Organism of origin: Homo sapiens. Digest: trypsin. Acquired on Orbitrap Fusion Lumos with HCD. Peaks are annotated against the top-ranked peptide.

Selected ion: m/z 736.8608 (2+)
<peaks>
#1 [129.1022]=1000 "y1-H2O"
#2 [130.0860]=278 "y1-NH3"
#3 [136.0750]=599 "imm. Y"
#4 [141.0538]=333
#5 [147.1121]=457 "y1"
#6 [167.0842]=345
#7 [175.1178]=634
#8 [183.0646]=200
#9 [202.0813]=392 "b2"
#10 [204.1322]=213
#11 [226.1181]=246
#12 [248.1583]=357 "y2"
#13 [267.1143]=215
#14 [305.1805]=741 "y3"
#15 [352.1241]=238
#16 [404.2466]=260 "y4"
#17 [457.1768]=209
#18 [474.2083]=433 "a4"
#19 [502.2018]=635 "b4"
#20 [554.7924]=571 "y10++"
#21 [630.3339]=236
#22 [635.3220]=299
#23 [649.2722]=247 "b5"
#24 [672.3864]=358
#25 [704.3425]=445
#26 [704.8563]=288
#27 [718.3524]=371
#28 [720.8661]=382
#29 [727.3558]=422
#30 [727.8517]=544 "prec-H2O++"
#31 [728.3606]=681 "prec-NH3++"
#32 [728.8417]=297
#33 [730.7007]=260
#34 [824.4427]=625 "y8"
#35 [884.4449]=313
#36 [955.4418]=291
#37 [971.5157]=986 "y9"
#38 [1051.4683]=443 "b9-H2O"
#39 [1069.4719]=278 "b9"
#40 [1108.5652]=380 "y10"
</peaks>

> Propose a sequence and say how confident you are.
SNYHFGVTYVGTK
Conf.: firm, 99%

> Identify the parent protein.
Mitochondrial import receptor subunit TOM40 homolog (TOMM40, O96008), residues 127 to 139.

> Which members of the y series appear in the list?
y1, y2, y3, y4, y8, y9 and y10.

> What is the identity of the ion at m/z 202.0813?
The peak at m/z 202.0813 is assigned to b2, which represents the first 2 residues (SN), charge 1+.